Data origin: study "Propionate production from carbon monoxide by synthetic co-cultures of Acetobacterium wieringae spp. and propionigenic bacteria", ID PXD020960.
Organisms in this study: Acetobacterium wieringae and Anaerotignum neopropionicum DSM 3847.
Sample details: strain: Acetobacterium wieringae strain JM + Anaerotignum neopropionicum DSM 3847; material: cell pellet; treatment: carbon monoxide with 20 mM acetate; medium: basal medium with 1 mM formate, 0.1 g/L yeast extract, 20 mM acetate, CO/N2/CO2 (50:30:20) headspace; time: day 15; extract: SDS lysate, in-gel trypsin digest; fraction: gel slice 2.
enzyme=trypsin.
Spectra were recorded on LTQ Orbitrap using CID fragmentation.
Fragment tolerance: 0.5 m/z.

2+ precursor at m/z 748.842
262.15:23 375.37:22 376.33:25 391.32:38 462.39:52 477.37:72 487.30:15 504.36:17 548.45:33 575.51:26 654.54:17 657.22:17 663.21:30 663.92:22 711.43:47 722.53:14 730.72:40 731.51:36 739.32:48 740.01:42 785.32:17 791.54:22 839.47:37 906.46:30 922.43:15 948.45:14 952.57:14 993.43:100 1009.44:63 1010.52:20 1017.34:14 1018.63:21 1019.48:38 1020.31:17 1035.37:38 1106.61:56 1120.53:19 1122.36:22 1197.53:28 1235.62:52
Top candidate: NFELSDSELSNNK
Estimated confidence: 0.90
Theoretical neutral mass: 1495.6791 Da
Share of listed intensity explained: 48%
Bonds covered: 8 of 12
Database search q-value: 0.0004
From protein: Peptidase C39-like domain-containing protein (CLNEO_23440, A0A136WCX2)
Order taken from the database: N1-F2, S7-E8, N11-K13
Fragment annotation:
ion	m/z
b2	262.15
y3	375.37
b3	391.32
y4	462.39
b4-NH3	487.30
b4	504.36
y5	575.51
precursor-H2O^2+	740.01
y7	791.54
y8	906.46
b8	922.43
y9	993.43
b9-H2O	1017.34
b9-NH3	1018.63
b9	1035.37
y10	1106.61
b10	1122.36
y11	1235.62